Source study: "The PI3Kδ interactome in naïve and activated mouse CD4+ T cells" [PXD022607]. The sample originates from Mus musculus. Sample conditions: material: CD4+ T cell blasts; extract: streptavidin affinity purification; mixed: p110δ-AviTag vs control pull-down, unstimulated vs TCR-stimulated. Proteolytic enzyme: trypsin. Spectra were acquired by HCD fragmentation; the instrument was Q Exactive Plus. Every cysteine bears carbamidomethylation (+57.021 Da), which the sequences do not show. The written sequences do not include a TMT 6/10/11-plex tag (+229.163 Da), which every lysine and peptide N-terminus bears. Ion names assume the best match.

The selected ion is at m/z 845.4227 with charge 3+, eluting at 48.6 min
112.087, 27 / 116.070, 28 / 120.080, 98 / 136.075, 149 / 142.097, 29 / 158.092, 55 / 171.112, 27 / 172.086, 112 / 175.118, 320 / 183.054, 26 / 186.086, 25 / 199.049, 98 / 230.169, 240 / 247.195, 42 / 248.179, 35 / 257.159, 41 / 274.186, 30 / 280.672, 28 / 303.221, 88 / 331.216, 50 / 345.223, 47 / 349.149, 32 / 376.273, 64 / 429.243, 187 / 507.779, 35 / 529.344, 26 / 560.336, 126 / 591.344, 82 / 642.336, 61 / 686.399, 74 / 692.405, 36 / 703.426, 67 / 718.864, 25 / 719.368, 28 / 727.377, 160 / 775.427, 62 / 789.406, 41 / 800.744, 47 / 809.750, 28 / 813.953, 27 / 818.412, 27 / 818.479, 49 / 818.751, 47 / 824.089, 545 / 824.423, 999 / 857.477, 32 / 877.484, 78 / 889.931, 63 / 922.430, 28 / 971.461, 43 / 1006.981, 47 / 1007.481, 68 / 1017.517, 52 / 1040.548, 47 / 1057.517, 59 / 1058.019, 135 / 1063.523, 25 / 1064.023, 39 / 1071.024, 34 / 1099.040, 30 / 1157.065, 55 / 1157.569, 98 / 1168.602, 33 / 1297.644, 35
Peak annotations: 112.087: imm(R-17) | 120.080: imm(F) | 136.075: imm(Y) | 158.092: y1-17 | 175.118: y1 | 230.169: cleaved tag | 257.159: y2-17 | 274.186: y2 | 303.221: a1 | 331.216: b1 | 345.223: y3 | 349.149: int(QYG) | 529.344: y5 | 642.336: b4-64 | 692.405: y6 | 718.864: y12-17^2 | 719.368: y12-17^2 13C | 727.377: y12^2 | 789.406: b5-64 | 824.089: precursor-64^3 | 824.423: precursor-64^3 13C | 877.484: y8 | 1017.517: b7-64 | 1040.548: y9 | 1168.602: y10 | 1297.644: y11
Best match: TM[Oxidation]NNFLDREQYGQYALAVR
Match confidence: 99%
Chemical formula: C108[13C]4H173N30[15N]O34S
Precursor error: -4.9 ppm
From protein: Desmoglein-1 (DSG1, Q02413)
Protein's organism: Homo sapiens
Precursor neutral mass: 2533.246 Da
Residues whose order the peaks leave open: M2-D7, G12-Q13, A15-L16